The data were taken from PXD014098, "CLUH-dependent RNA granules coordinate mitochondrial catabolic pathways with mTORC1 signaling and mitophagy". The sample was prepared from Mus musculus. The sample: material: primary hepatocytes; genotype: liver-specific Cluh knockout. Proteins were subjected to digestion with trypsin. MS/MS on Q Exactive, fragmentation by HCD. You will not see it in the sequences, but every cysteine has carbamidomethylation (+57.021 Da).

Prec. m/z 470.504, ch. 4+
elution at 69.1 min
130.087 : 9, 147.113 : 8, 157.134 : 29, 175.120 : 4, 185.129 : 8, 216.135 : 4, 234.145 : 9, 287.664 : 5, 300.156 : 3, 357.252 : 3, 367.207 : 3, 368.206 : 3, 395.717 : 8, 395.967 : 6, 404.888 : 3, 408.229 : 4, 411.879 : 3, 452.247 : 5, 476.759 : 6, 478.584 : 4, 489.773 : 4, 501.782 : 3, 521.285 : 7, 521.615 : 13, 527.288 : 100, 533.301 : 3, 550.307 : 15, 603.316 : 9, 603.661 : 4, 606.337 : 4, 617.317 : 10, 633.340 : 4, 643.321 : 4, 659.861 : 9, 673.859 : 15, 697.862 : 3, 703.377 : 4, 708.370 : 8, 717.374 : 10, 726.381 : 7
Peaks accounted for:
130.087  y1-NH3
147.113  y1
157.134  a2
185.129  b2
216.135  y2-H2O
234.145  y2
300.156  b3
368.206  PRN internal
395.717  y13(4+)
395.967  y13(4+) M+1
404.888  y10(3+)
489.773  y8(2+)
527.288  y13(3+)
Top candidate: ALDPRNPHNDRFVLSK (0.90)
Modified residues: none; Chemical formula: C82H131N27O24; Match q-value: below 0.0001; Protein match: Transketolase (Tkt, P40142); Neutral mass: 1877.987 Da; Residues the ladder does not order: A1-L2, P4-N6, P7-H8, N9-L14